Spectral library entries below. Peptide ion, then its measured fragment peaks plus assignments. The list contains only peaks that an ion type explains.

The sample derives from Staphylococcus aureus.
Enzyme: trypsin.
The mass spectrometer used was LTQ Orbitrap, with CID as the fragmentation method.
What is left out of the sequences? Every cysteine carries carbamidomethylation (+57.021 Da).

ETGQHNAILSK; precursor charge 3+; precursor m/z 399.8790
199.181 83 internal IL-CO
213.087 39 b2-H2O
227.176 66 internal IL
230.661 42 y4²⁺
234.145 42 y2
323.182 32 y9³⁺
325.139 34 b6-H2O²⁺
347.230 699 y3
360.658 373 b7-H2O²⁺
391.730 107 y7²⁺
393.876 999 precursor-H2O³⁺
417.200 501 b8-H2O²⁺
460.314 195 y4
473.740 32 b9-H2O²⁺
484.270 178 y9²⁺
649.269 30 b6-H2O
720.307 193 b7-H2O
Confidence: 99%